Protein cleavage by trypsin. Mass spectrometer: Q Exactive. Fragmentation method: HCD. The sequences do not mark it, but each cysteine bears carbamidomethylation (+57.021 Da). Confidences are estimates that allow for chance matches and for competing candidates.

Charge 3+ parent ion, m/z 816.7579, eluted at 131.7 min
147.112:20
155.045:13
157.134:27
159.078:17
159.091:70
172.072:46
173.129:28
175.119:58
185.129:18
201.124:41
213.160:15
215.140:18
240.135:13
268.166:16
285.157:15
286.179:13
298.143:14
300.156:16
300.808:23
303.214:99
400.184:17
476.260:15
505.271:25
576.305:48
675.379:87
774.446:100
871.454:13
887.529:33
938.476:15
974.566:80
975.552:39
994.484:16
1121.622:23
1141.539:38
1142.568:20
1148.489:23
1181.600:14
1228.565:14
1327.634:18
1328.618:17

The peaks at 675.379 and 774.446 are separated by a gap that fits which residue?
The peaks are 99.067 apart, matching valine (V) with residue mass 99.068.

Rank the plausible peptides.
GNLDVDKLNGDWFSIVVASDKR [99%]

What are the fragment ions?
y7 (774.446), y2 (303.214), y6 (675.379), y9 (974.566), imm W (159.091), y1 (175.119), y5 (576.305), b2 (172.072), internal-SI (201.124), b11 (1141.539), y8 (887.529), internal-SI-CO (173.129), y4 (505.271), y10 (1121.622), b12 (1327.634), internal-AS (159.078), b4 (400.184), b3 (285.157), internal-IV (213.160), b2-NH3 (155.045)

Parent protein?
Major urinary protein 5 (Mup4l1, A0A096MIX6), residues 27 to 48; number of other genes with the same peptide: 4.

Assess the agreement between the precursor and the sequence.
Calculated m/z 816.7554 implies an error of +3.0 ppm.

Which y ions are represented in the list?
y1, y2, y4, y5, y6, y7, y8, y9 and y10.

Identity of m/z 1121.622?
That's y10 at m/z 1121.622, in other words the last 10 residues (FSIVVASDKR), charge 1+.